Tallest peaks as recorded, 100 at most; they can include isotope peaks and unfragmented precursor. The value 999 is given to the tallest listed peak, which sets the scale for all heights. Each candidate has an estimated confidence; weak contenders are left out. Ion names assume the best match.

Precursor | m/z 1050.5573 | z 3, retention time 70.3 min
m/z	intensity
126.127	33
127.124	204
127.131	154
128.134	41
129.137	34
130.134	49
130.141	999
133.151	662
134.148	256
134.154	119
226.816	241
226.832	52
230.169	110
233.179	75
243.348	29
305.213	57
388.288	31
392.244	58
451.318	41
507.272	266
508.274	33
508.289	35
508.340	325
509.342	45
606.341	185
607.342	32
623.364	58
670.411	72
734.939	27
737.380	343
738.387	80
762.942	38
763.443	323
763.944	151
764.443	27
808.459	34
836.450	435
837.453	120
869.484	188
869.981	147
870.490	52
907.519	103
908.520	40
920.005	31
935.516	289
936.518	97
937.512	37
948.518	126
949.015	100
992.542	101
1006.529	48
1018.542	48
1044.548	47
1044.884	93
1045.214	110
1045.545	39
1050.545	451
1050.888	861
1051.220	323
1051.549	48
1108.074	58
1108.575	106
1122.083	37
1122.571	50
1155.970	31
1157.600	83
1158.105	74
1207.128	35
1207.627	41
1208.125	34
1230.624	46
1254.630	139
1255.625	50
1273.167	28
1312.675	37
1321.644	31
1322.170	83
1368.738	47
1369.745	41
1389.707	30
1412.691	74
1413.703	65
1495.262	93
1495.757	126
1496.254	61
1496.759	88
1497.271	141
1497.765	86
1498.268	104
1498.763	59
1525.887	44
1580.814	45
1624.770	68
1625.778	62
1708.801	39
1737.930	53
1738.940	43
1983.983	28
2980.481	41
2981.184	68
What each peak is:
| m/z | ion |
|---|---|
| 451.318 | y1 |
| 508.340 | y2 |
| 623.364 | y3 |
| 907.519 | y6 |
| 670.411 | y7++ |
| 734.939 | y8++ |
| 1525.887 | y9 |
| 763.443 | y9++ |
| 869.484 | y11++ |
| 920.005 | y12++ |
| 948.518 | y13++ |
| 1108.074 | y16++ |
| 392.244 | b1 |
| 507.272 | b2 |
| 606.341 | b3 |
| 737.380 | b4 |
| 836.450 | b5 |
| 935.516 | b6 |
| 992.542 | b7 |
| 1254.630 | b9 |
| 1412.691 | b11 |
| 1624.770 | b13 |
| 1122.083 | b16++ |
| 1157.600 | b17++ |
| 1207.128 | b18++ |
| 1044.548 | precursor-H2O+++ |
| 305.213 | tag ion |
| 126.127 | reporter |
| 127.124 | reporter |
| 127.131 | reporter |
| 128.134 | reporter |
| 129.137 | reporter |
| 130.134 | reporter |
| 130.141 | reporter |
| 133.151 | reporter |
| 134.148 | reporter |
| 134.154 | reporter |
| 508.274 | b2 iso1 |
| 509.342 | y2 iso1 |
| 607.342 | b3 iso1 |
| 738.387 | b4 iso1 |
| 763.944 | y9++ iso1 |
| 764.443 | y9++ iso2 |
| 837.453 | b5 iso1 |
| 869.981 | y11++ iso1 |
| 870.490 | y11++ iso2 |
| 908.520 | y6 iso1 |
| 936.518 | b6 iso1 |
| 949.015 | y13++ iso1 |
| 1044.884 | precursor-H2O+++ iso1 |
| 1045.214 | precursor-H2O+++ iso2 |
| 1045.545 | precursor-H2O+++ iso3 |
| 1108.575 | y16++ iso1 |
| 1158.105 | b17++ iso1 |
| 1207.627 | b18++ iso1 |
| 1208.125 | b18++ iso2 |
| 1255.625 | b9 iso1 |
| 1413.703 | b11 iso1 |
| 1625.778 | b13 iso1 |
Peptide call: (tmtpro)-SDVMVVGFDGTPDGEK(tmtpro)AVNDGK(tmtpro) - near certain
Precursor error: -1.0 ppm
Backbone bonds with an ion: 19 of 21
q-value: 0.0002
Stretches of unproven order: F8-D9, P12-D13

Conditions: Protein digestion was performed with trypsin. Spectra were acquired on Orbitrap Fusion Lumos.